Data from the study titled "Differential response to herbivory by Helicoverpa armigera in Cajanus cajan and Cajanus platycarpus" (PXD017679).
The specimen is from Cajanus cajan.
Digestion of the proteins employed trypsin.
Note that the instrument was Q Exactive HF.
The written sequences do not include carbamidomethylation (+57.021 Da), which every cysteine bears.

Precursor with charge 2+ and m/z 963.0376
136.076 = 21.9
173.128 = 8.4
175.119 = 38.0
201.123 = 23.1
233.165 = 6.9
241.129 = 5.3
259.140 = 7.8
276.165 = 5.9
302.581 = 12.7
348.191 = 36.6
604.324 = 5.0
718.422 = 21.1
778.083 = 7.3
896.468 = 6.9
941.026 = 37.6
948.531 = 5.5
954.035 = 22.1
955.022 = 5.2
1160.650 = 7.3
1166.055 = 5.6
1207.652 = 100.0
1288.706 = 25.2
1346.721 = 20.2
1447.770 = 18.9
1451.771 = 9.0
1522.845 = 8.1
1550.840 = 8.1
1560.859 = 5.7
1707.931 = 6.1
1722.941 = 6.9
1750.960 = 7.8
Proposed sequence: SLFLTRPTLMQYVVTR
Assignment confidence: confident
Modifications: none
Elemental formula: C88H145N23O23S
Precursor error: +0.1 ppm
Bond coverage: 10 of 15
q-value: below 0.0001
Protein: Probable quinone oxidoreductase (KK1_028210, A0A151S5F2)
Organism: Cajanus cajan
Observed mass: 1924.061 Da
What each peak is:
| m/z | ion |
|---|---|
| 175.12 | y1 |
| 276.17 | y2 |
| 896.47 | y7 |
| 1207.65 | y10 |
| 604.32 | y10++ |
| 201.12 | b2 |
| 348.19 | b3 |
| 718.42 | b6 |
| 1160.65 | b10 |
| 1288.71 | b11 |
| 1451.77 | b12 |
| 1550.84 | b13 |
| 1750.96 | b15 |
| 259.14 | y2-NH3 |
| 1346.72 | y11-NH3 |
| 1447.77 | y12-NH3 |
| 1560.86 | y13-NH3 |
| 1707.93 | y14-NH3 |
| 173.13 | a2 |
| 1522.85 | a13 |
| 954.04 | precursor-H2O++ |
| 136.08 | imm(Y) |